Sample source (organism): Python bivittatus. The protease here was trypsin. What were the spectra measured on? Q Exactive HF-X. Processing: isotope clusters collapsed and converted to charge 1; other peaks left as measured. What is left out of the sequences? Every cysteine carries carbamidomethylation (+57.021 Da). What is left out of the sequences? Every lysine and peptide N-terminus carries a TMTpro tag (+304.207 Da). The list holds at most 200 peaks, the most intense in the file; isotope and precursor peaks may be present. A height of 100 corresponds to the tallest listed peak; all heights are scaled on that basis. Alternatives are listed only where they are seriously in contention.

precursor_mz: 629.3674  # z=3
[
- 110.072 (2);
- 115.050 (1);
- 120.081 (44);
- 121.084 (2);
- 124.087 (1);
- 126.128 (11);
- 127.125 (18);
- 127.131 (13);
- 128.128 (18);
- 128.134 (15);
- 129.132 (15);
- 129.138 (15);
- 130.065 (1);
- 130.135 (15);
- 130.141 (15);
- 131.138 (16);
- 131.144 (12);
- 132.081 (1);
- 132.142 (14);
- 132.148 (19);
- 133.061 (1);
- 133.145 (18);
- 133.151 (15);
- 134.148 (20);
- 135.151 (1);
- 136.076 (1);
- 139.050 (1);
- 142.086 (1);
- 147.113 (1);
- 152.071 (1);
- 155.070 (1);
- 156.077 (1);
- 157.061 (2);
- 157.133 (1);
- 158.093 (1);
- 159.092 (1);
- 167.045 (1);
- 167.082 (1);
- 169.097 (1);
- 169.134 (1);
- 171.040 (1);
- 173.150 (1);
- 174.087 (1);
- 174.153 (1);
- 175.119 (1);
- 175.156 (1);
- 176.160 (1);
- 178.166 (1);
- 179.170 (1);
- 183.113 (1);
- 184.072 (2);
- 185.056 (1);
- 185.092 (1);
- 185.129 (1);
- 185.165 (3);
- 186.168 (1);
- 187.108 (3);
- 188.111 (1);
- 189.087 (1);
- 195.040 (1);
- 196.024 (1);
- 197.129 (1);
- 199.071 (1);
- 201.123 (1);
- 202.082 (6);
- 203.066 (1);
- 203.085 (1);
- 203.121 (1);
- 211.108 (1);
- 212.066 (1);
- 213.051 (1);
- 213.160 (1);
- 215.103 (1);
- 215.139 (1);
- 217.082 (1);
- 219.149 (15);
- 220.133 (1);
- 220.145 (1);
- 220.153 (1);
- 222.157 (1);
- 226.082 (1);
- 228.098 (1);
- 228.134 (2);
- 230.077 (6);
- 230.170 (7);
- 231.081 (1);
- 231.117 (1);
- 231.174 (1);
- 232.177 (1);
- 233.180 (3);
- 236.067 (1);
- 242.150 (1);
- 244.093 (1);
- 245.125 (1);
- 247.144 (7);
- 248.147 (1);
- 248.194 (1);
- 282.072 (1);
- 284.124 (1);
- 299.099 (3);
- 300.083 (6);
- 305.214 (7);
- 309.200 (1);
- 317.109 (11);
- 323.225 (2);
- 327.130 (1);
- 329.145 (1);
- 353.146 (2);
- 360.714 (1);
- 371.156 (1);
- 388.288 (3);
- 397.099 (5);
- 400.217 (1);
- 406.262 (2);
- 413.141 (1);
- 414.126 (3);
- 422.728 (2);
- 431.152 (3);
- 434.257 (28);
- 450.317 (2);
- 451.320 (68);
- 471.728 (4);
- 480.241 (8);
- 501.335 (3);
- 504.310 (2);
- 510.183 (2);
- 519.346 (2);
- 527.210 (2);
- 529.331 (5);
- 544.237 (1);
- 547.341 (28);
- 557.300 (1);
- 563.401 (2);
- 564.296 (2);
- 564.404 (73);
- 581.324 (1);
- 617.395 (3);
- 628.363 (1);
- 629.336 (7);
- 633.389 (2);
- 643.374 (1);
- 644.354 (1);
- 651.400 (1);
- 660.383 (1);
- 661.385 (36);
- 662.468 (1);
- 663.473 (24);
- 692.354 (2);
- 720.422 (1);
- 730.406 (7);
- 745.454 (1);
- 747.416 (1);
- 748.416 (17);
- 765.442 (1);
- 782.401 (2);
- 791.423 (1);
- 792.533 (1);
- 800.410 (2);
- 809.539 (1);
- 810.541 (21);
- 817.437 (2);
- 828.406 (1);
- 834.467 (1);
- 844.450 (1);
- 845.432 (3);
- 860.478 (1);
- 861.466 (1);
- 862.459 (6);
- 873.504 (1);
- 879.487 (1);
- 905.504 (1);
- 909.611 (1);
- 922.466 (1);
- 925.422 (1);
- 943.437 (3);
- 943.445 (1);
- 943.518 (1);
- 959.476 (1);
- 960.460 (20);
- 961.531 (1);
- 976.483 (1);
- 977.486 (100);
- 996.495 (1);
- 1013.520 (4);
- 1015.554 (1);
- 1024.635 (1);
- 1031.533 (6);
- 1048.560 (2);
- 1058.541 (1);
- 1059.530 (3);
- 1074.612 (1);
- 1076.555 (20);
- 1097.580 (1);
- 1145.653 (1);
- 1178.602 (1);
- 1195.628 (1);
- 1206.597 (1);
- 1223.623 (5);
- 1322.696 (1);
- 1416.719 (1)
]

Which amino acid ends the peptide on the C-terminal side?
Lysine, i.e. K.

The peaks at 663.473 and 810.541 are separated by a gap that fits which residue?
With a residue mass of 147.068, phenylalanine (F) matches the gap of 147.068.

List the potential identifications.
ELNSNDVFVLK, 99%

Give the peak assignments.
120.081: immonium F; 121.084: immonium F isotope; 126.128: reporter ion; 127.125: reporter ion; 127.131: reporter ion; 128.128: reporter ion; 128.134: reporter ion; 129.132: reporter ion; 129.138: reporter ion; 130.135: reporter ion; 130.141: reporter ion; 131.138: reporter ion; 131.144: reporter ion; 132.142: reporter ion; 132.148: reporter ion; 133.145: reporter ion; 133.151: reporter ion; 134.148: reporter ion; 135.151: reporter ion; 174.087: int. NS-CO; 184.072: int. NS-H2O; 185.165: int. VL-CO; 186.168: int. VL-CO isotope; 187.108: int. DV-CO; 188.111: int. DV-CO isotope; 202.082: int. NS; 203.085: int. NS isotope; 213.160: int. VL; 215.103: int. DV; 219.149: int. VF-CO; 220.153: int. VF-CO isotope; 228.134: int. LN; 230.077: int. ND; 231.081: int. ND isotope; 247.144: int. VF; 248.147: int. VF isotope; 299.099: int. SND-H2O; 305.214: intact tag; 317.109: int. SND; 329.145: int. NDV; 406.262: a1; 431.152: int. NSND; 434.257: b1; 451.320: y1; 504.310: y6-NH3++; 519.346: a2; 529.331: b2-H2O; 547.341: b2; 564.404: y2; 633.389: a3; 643.374: b3-H2O; 644.354: b3-NH3; 661.385: b3; 663.473: y3; 720.422: a4; 730.406: b4-H2O; 748.416: b4; 792.533: y4-H2O; 810.541: y4; 834.467: a5; 844.450: b5-H2O; 845.432: b5-NH3; 862.459: b5; 909.611: y5; 959.476: b6-H2O; 960.460: b6-NH3; 977.486: b6; 1024.635: y6; 1048.560: a7; 1058.541: b7-H2O; 1059.530: b7-NH3; 1076.555: b7; 1195.628: a8; 1206.597: b8-NH3; 1223.623: b8; 1322.696: b9

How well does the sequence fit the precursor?
The theoretical value, m/z 629.3675, yields a relative error of -0.1 ppm.

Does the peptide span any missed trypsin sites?
Count: 0.

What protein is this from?
Gelsolin (GSN, A0A9F2QAA5), residues 567 to 577.

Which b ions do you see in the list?
b1, b2, b3, b4, b5, b6, b7, b8 and b9.